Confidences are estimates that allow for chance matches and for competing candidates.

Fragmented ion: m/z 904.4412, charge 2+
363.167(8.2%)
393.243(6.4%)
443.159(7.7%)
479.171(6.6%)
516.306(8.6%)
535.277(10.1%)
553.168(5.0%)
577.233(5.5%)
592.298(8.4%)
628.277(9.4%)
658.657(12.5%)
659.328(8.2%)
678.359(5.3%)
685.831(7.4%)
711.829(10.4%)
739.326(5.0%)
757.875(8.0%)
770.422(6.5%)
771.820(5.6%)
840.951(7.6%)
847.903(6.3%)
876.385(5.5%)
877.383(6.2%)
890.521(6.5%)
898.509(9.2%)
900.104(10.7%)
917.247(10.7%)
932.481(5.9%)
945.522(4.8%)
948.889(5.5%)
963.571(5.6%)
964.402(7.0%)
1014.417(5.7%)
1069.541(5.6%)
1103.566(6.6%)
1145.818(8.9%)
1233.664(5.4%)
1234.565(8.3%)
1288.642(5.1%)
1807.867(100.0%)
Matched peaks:
932.481 → y8
1069.541 → y9
535.277 → y9^2+
659.328 → y11^2+
847.903 → y14^2+
739.326 → b6
876.385 → b7
1288.642 → b11
1807.867 → precursor
Rank 1: IDFDFTHLLDAC[Carbamidomethyl]VNK (prob. 90%)
Elemental formula: C81H122N20O25S; Calculated monoisotopic mass: 1806.8611 Da; Matched intensity: 40%; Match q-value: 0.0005; Protein: Protein diaphanous homolog 2 (Diaph2, O70566); Protein positions: 472-486; Taxon: Mus musculus; Observed mass: 1806.868 Da

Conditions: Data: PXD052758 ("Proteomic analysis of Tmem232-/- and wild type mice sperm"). Sample from Mus musculus. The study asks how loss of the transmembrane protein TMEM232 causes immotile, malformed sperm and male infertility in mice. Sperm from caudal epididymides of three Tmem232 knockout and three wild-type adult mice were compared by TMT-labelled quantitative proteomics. Experimental condition: material: sperm from caudal epididymis; time: 8 weeks old; multiplexed genotypes: Tmem232 knockout and wild type. Enzyme used for proteolysis: trypsin. What were the spectra measured on? timsTOF Pro. Multiply charged fragments may be listed at their singly charged m/z, since the data were charge-deconvoluted.